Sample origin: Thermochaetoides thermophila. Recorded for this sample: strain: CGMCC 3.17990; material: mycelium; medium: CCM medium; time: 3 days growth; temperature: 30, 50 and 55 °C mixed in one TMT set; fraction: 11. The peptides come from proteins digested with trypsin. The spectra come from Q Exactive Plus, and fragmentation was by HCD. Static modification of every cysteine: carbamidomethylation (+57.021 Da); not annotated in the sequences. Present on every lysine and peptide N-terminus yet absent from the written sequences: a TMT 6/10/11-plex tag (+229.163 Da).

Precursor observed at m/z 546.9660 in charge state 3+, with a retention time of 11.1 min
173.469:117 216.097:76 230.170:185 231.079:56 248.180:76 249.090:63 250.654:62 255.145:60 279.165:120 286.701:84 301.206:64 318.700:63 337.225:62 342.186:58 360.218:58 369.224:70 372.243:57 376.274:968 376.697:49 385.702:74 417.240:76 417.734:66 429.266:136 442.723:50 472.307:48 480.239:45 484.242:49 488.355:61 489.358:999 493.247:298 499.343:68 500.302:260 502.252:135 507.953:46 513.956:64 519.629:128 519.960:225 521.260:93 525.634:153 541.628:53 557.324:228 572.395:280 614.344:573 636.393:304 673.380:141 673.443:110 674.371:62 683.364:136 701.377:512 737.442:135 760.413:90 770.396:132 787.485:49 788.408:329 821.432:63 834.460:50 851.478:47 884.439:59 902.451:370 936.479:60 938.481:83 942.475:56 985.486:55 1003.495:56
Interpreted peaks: 376.27 y1 +K; 489.36 y2 +L; 636.39 y3 +M[Oxidation]; 318.70 y3++; 737.44 y4 +T; 369.22 y4++; 851.48 y5 +N; 301.21 b1 +A; 372.24 b2 +A; 429.27 b3 +G; 500.30 b4 +A; 557.32 b5 +G; 614.34 b6 +G; 701.38 b7 +S; 788.41 b8 +S; 902.45 b9 +N; 1003.50 b10 +T; 572.40 y3-CH4SO; 286.70 y3-CH4SO++; 673.44 y4-CH4SO; 337.23 y4-CH4SO++; 360.22 y4-H2O++; 787.49 y5-CH4SO; 834.46 y5-NH3; 417.24 y5-H2O++; 417.73 y5-NH3++; 683.36 b7-H2O; 770.40 b8-H2O; 884.44 b9-H2O; 985.49 b10-H2O; 472.31 a4; 673.38 a7; 760.41 a8; 525.63 precursor-CH4SO+++; 216.10 internal NT; 231.08 internal TM[Oxidation]-H2O; 249.09 internal TM[Oxidation]; 230.17 intact tag
Hits:
1. AAGAGGSSNTM[Oxidation]LK [0.99]
Precursor mass error: -3.1 ppm; Explained intensity: 76%; Measured neutral mass: 1637.876 Da; Residues whose order the peaks leave open: none